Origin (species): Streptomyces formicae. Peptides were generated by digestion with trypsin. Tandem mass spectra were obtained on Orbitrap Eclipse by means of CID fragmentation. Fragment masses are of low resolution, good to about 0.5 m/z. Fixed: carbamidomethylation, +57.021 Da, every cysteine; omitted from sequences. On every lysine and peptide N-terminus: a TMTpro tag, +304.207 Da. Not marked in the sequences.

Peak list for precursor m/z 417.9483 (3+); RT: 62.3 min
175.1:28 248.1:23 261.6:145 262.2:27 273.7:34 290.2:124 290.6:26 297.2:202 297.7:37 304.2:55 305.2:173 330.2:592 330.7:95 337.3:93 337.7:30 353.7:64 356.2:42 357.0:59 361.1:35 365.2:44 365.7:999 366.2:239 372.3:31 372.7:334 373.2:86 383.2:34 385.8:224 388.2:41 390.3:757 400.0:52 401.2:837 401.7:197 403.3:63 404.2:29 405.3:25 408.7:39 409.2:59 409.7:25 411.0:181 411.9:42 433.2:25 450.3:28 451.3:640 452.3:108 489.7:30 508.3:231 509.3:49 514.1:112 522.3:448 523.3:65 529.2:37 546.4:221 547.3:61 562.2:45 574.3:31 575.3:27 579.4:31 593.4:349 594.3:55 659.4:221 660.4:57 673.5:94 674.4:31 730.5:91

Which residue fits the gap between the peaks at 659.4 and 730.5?
The separation is 71.1, consistent with alanine (A) at residue mass 71.0.

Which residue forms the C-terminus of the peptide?
The residue is lysine (K).

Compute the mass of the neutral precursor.
A neutral mass of 1250.823 Da follows from (m/z − 1.00728) × 3.

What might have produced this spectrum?
ALGLAAK
Reliability: almost certain, 98%
Other candidates: -

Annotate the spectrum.
- 365.7: b5 2+
- 401.2: b6 2+
- 451.3: y1
- 330.2: b4 2+
- 522.3: y2
- 593.4: y3
- 546.4: b3
- 659.4: b4
- 297.2: y3 2+
- 261.6: y2 2+
- 452.3: y1 13C
- 730.5: b5
- 523.3: y2 13C
- 547.3: b3 13C
- 660.4: b4 13C
- 594.3: y3 13C

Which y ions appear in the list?
y1, y2 and y3.

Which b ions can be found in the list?
b3, b4, b5 and b6.

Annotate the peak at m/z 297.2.
The peak at m/z 297.2 is assigned to y3 2+, which represents the last 3 residues (AAK), charge 2+.